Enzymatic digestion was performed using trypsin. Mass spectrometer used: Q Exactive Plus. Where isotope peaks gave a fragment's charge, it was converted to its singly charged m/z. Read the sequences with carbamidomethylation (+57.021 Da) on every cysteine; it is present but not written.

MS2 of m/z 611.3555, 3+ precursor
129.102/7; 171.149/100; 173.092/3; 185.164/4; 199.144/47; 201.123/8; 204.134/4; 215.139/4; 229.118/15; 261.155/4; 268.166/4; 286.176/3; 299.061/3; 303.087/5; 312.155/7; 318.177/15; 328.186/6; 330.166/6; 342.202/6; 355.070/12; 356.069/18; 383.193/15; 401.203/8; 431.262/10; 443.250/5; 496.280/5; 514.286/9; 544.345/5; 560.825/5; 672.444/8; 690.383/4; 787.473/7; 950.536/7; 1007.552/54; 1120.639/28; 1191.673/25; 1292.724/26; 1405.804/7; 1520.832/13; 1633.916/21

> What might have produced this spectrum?
* VVLDLTALGYDKLLGGGK 99%

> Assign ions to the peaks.
y2 (204.13), y3 (261.16), y4 (318.18), y5 (431.26), y6 (544.35), y7 (672.44), y8 (787.47), y9 (950.54), y10 (1007.55), y11 (1120.64), y11²⁺ (560.83), y12 (1191.67), y13 (1292.72), y14 (1405.80), y15 (1520.83), y16 (1633.92), b2 (199.14), y1-H2O (129.10), a2 (171.15), internal-TA (173.09), internal-LD-CO (201.12), internal-LT (215.14), internal-LD (229.12), internal-LTA-H2O (268.17), internal-LTA (286.18), internal-DLT-H2O (312.16), internal-VLD (328.19), internal-DLT (330.17), internal-LDL (342.20), internal-DLTA (401.20), internal-LDLT (443.25)

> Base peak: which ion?
For m/z 171.149, the assignment is a2: the first 2 residues (VV), charge 1+, minus CO.

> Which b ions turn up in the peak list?
b2.